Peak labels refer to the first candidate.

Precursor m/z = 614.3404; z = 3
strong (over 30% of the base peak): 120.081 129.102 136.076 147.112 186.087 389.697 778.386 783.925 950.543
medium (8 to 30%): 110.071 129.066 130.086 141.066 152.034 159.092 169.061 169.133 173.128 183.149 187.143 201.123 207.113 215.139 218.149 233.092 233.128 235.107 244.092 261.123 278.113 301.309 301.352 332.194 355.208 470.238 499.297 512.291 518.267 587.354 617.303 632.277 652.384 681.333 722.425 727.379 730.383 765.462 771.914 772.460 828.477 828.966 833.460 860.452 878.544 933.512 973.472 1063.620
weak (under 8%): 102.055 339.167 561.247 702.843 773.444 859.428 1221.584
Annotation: 129.10 is y1-H2O; 130.09 is y1-NH3; 136.08 is Imm-Y; 147.11 is y1; 159.09 is Imm-W; 169.06 is b2-NH3; 186.09 is b2; 201.12 is y2-NH3; 218.15 is y2; 233.13 is int(PY-CO); 261.12 is int(PY); 332.19 is y3; 339.17 is b4-NH3; 389.70 is y6++; 512.29 is b5; 518.27 is y4; 561.25 is int(PYWN); 632.28 is int(PYWNA); 681.33 is y5; 722.43 is b7; 771.91 is y13++; 778.39 is y6; 828.48 is y14++; 933.51 is b9-NH3; 950.54 is b9; 1063.62 is b10
Assignment: GQLGRPILDIPYWNAK
Certainty: near certain
Lower-ranked matches: none
PTMs: none | Precursor mass error: -0.1 ppm | Bonds covered: 11 of 15 | Measured neutral mass: 1839.999 Da

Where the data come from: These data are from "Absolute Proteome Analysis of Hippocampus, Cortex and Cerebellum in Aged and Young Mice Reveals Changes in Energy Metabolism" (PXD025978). Organism of origin: Mus musculus. Sample details: strain: C57BL/10J; extract: SDS lysate, MED FASP LysC and trypsin digest. Proteins were subjected to digestion with trypsin. Instrument: Q Exactive HF, HCD.